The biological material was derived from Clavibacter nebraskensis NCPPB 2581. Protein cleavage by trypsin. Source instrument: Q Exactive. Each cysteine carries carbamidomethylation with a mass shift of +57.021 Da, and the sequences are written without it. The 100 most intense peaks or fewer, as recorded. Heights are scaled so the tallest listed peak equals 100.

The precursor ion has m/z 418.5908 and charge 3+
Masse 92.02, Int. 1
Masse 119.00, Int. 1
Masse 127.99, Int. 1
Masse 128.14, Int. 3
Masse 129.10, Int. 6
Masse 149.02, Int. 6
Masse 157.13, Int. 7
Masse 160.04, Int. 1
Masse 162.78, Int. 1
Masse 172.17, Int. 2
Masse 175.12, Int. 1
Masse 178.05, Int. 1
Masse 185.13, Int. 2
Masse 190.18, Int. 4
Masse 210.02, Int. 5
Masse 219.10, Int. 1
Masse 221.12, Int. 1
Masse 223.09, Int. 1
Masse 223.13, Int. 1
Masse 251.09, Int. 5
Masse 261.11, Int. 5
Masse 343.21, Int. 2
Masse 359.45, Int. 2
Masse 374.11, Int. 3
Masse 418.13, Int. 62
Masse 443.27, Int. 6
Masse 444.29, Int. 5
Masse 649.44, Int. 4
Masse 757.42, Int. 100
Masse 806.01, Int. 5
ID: AIALKPTDGLVR
Chance of being right: 90%
Modifications: none; Formula: C56H100N16O16; Backbone bonds with an ion: 5 of 11; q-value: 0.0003; Organism: Clavibacter nebraskensis; Residues whose order the peaks leave open: A1-I2, A3-L4, P6-D8, G9-V11
Explained peaks: 157.13: a2; 175.12: y1; 185.13: b2; 443.27: y8(2+); 444.29: y4; 757.42: y7